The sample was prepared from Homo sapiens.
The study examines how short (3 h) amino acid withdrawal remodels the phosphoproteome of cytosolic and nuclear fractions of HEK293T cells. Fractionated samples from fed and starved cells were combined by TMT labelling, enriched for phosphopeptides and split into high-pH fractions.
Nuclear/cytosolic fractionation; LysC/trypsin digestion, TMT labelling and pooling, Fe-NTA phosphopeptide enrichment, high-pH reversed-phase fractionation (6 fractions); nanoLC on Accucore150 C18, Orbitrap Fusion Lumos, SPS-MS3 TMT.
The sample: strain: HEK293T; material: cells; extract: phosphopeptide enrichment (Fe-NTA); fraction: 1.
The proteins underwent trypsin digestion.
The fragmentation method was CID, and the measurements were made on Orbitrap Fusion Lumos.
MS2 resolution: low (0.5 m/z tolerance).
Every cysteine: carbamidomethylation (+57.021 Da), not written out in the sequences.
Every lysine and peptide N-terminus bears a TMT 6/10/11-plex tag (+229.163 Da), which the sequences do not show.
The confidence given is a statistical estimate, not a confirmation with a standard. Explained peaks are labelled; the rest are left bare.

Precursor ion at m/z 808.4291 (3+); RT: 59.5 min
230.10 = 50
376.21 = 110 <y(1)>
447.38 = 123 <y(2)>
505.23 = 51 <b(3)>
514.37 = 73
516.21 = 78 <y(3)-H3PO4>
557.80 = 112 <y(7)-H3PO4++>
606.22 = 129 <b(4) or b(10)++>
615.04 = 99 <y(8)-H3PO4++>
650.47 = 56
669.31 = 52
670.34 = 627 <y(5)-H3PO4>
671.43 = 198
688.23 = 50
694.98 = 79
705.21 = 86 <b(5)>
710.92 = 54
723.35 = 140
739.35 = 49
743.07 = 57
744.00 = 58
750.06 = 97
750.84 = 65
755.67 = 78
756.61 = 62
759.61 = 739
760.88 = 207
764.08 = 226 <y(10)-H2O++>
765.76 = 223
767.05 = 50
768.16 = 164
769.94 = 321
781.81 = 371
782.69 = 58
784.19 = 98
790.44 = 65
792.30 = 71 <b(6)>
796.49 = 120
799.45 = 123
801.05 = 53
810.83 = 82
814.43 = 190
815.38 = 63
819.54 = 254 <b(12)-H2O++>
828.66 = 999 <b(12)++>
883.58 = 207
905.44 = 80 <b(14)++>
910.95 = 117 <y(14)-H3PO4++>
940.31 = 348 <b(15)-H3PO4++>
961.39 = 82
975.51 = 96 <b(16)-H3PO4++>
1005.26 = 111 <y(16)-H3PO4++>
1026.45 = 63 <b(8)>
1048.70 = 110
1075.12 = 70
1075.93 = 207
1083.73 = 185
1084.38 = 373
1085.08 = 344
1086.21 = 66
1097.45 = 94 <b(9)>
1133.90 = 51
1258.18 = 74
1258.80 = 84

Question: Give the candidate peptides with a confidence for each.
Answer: SSTTVSSFANSKPGS(+79.97)AK
Posterior probability: 0.99
Runners-up: n/a

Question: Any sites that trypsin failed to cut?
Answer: No.

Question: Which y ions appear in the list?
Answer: y1 and y2.

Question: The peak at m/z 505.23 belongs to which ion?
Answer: The peak at m/z 505.23 is b(3): the first 3 residues (SST), charge 1+.